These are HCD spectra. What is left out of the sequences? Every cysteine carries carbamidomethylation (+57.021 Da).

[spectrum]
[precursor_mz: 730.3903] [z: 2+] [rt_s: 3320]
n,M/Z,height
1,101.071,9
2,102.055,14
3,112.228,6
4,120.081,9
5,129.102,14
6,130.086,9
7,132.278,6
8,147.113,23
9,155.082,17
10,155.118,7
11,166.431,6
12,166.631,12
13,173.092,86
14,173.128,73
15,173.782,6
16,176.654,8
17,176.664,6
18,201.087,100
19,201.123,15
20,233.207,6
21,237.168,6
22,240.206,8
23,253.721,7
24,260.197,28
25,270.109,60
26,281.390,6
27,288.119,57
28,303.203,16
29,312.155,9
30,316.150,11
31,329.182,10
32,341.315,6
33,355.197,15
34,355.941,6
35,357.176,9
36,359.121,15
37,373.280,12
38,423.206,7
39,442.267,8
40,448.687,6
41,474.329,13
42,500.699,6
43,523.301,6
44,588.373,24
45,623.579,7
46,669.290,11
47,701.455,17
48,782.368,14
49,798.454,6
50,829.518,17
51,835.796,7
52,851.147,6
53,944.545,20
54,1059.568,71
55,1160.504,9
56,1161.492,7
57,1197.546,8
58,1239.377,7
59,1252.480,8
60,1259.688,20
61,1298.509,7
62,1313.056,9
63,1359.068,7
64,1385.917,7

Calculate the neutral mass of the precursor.
The neutral mass is 1458.766 Da, from (m/z − 1.00728) × 2.

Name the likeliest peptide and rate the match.
#1 AESIDDQLNTLLK (0.99)

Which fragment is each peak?
147.113: y1, 260.197: y2, 373.280: y3, 474.329: y4, 588.373: y5, 701.455: y6, 829.518: y7, 944.545: y8, 1059.568: y9, 1259.688: y11, 201.087: b2, 288.119: b3, 129.102: y1-H2O, 130.086: y1-NH3, 270.109: b3-H2O, 173.092: a2, 173.128: SI-CO internal, 201.123: SI internal, 316.150: SID internal, 329.182: LNT internal, 357.176: DQL internal, 359.121: DDQ internal, 442.267: LNTL internal, 101.071: immonium Q, 102.055: immonium E